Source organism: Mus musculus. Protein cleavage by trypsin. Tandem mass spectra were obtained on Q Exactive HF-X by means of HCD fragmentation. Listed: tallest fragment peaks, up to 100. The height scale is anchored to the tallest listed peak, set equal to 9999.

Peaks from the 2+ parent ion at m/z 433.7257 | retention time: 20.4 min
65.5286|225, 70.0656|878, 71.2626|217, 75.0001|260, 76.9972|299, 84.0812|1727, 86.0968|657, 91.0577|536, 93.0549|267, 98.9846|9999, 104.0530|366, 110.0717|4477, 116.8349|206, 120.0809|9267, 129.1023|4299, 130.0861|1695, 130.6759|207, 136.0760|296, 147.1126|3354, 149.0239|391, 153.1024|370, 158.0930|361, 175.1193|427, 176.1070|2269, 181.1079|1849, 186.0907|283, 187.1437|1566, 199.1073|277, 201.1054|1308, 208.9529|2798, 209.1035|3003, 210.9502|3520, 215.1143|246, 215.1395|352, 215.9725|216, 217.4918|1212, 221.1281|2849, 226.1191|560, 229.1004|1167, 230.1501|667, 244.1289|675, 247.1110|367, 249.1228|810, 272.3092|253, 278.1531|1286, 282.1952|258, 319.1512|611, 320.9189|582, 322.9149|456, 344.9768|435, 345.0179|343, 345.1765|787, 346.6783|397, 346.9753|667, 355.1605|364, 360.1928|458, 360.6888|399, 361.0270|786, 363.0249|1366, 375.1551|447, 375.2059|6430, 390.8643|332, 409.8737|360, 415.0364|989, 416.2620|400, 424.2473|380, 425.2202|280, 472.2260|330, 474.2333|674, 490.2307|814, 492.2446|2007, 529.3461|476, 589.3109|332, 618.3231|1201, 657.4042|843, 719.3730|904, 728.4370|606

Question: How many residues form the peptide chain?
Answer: 7 residues in total.

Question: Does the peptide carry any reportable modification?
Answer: No modifications to list.

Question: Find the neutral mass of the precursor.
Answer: 865.437 Da, found by subtracting 1.00728 from the m/z and multiplying the difference by 2.

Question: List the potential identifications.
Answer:
1. FTKDPMK	0.99

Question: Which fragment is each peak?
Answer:
* 70.0656 = imm(P)
* 84.0812 = imm(K-NH3)
* 104.0530 = imm(M)
* 120.0809 = imm(F)
* 129.1023 = y1-H2O
* 130.0861 = y1-NH3
* 147.1126 = y1
* 221.1281 = a2
* 249.1228 = b2
* 278.1531 = y2
* 345.1765 = internal-TKD
* 360.1928 = y6++
* 375.2059 = y3
* 472.2260 = y4-H2O
* 474.2333 = b4-H2O
* 490.2307 = y4
* 492.2446 = b4
* 618.3231 = y5
* 719.3730 = y6

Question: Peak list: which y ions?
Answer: y1, y2, y3, y4, y5 and y6.

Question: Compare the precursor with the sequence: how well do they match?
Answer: +0.1 ppm, based on a calculated m/z of 433.7257.

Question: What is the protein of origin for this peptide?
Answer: General transcription factor II-I repeat domain-containing protein 1 (Gtf2ird1, Q9JI57), residues 437 to 443 (shared; other genes: 1).

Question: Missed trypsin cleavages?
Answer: 1 altogether: after K3.